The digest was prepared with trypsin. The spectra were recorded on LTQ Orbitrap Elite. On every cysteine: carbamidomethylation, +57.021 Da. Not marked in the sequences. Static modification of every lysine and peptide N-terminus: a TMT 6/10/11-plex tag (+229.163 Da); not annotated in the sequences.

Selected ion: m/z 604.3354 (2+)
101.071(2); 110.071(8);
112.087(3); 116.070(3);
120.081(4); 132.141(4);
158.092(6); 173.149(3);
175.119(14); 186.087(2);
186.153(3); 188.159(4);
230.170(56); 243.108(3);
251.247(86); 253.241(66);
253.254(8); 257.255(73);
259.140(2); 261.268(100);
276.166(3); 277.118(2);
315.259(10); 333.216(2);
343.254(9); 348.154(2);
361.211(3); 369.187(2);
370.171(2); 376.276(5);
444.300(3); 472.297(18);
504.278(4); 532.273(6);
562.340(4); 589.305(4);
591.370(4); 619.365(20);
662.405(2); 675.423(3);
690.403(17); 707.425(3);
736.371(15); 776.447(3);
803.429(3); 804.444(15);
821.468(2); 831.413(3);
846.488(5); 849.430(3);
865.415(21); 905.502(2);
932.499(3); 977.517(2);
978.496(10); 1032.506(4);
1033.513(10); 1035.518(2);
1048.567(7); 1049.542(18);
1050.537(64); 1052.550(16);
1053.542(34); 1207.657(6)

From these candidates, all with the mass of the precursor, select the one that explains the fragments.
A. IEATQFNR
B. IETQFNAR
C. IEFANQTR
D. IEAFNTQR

C
Matched fragment ions of the b and y series: 5 for A, 5 for B, 11 for C and 8 for D.

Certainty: 99%
Explained peaks: 230.17 intact tag; 865.42 y7; 619.37 b3; 472.30 b2; 690.40 b4; 736.37 y6; 804.44 b5; 175.12 y1; 315.26 a1; 343.25 b1; 1207.66 p; 158.09 y1-NH3; 589.31 y5; 120.08 imm F; 591.37 a3; 932.50 b6; 276.17 y2; 444.30 a2; 776.45 a5; 112.09 imm R-NH3; 662.41 a4; 101.07 imm Q; 348.15 int(EFA); 259.14 y2-NH3
Likely interfering peptide: MGNLGEK (2+), giving 376.28 y1; 532.27 b3; 562.34 y3; 675.42 y4; 846.49 y6